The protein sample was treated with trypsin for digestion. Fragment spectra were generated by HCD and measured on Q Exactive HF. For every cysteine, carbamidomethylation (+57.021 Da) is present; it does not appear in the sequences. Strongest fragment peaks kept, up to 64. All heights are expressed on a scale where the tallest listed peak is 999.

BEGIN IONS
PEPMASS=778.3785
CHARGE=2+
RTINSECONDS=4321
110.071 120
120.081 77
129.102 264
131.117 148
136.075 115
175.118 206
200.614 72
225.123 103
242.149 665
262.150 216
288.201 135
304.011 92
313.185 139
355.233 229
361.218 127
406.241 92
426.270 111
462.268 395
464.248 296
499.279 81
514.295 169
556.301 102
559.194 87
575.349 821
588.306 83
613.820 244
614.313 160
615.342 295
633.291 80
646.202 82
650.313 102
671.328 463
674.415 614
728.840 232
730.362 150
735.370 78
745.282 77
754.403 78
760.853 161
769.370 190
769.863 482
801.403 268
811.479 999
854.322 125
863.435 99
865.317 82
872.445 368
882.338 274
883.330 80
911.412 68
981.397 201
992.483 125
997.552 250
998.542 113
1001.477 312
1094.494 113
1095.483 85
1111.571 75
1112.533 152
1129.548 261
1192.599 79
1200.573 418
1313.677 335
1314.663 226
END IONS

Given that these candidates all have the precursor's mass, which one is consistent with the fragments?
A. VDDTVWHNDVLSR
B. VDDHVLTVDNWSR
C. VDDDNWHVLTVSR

C = VDDDNWHVLTVSR.

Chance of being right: 99%
Labelled peaks: 811.479 y7, 575.349 y5, 674.415 y6, 769.863 parent-NH3^2+, 671.328 y11^2+, 462.268 y4, 882.338 b7, 997.552 y8, 613.820 y10^2+, 728.840 y12^2+, 262.150 y2, 175.118 y1, 981.397 b8, 769.370 parent-H2O^2+, 361.218 y3, 110.071 imm. H, 1094.494 b9, 556.301 y9^2+, 406.241 y7^2+, 559.194 b5, 865.317 b7-NH3, 499.279 y8^2+, 745.282 b6